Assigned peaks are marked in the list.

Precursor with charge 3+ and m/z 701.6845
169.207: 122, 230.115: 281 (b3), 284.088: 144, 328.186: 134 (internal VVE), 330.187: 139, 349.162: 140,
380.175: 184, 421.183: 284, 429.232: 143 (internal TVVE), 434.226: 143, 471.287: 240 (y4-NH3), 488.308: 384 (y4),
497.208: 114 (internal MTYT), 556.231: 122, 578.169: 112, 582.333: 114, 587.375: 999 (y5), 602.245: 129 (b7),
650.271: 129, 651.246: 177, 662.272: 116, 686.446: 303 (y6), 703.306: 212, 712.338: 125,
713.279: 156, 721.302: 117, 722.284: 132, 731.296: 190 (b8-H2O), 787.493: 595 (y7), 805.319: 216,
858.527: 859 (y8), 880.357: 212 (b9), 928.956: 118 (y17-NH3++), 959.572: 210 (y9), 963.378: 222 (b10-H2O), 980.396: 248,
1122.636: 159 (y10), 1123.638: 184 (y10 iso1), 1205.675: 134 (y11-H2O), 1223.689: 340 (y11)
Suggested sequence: SAAAEGDFMTYTATVVEVLK, probability 0.99
Modified residues: none
Elemental formula: C93H147N21O32S
Theoretical neutral mass: 2102.0242 Da
Error: +3.6 ppm
Share of listed intensity explained: 66%
Bonds covered: 10 of 19
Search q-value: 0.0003
Protein match: Complement component 5 (c5, A0A8C9XJE4)

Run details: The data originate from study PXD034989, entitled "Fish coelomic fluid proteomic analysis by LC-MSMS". Digest: trypsin. Run on timsTOF Pro.